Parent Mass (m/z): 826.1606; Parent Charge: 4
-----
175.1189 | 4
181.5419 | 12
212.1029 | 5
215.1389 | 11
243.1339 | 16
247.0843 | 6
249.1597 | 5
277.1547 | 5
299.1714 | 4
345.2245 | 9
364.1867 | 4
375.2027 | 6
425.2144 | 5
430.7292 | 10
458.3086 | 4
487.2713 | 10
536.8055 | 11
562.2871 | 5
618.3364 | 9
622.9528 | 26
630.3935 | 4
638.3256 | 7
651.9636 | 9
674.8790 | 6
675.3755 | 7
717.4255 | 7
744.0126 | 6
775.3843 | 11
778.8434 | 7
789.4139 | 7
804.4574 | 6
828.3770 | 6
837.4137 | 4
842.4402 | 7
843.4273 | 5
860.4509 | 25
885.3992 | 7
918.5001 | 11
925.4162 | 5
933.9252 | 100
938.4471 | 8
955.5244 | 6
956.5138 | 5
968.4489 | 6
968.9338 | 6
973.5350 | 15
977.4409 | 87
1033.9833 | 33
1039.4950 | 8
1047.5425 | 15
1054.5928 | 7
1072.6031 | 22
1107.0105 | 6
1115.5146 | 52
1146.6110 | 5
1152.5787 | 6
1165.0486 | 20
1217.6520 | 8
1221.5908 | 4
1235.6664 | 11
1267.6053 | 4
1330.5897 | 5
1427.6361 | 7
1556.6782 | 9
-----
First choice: IETAFLNALVYLSPNVEC[+57.0215]DLTYHNVYSR (99%)
Modified residues: carbamidomethylation on C18
Chemical formula: C149H225N37O46S
Theoretical neutral mass: 3300.6125 Da
Mass error: +0.2 ppm
Intensity explained: 82%
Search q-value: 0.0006
Organism: Homo sapiens
Measured neutral mass: 3300.613 Da
Order not shown by the fragments: I1-E2, T3-F5, N24-V25, Y26-S27
Ion assignments: y1 (175.1189), y3 (425.2144), y5 (638.3256), y6 (775.3843), y7 (938.4471), y8 (1039.4950), y9 (1152.5787), y10 (1267.6053), y11 (1427.6361), y12 (1556.6782), y12^2+ (778.8434), y13^2+ (828.3770), y14^2+ (885.3992), y15^2+ (933.9252), y15^3+ (622.9528), y16^2+ (977.4409), y16^3+ (651.9636), y17^2+ (1033.9833), y18^2+ (1115.5146), y18^3+ (744.0126), y19^2+ (1165.0486), y20^2+ (1221.5908), b2 (243.1339), b5 (562.2871), b6 (675.3755), b7 (789.4139), b8 (860.4509), b9 (973.5350), b10 (1072.6031), b11 (1235.6664), y15-17^2+ (925.4162), y16-17^2+ (968.9338), y18-17^2+ (1107.0105), b8-18 (842.4402), b8-17 (843.4273), b9-18 (955.5244), b9-17 (956.5138), b10-18 (1054.5928), b11-18 (1217.6520), a2 (215.1389), internal-PN (212.1029), internal-YL-28 (249.1597), internal-YL (277.1547), internal-LNA (299.1714), internal-YLS (364.1867), internal-FLN (375.2027)

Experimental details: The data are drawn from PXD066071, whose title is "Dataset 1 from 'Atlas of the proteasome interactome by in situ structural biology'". The sample material stems from Homo sapiens. The sample: treatment: in situ SDA crosslinking with UV; fraction: SEC fraction 5. The protease here was trypsin. The data come from Orbitrap Eclipse.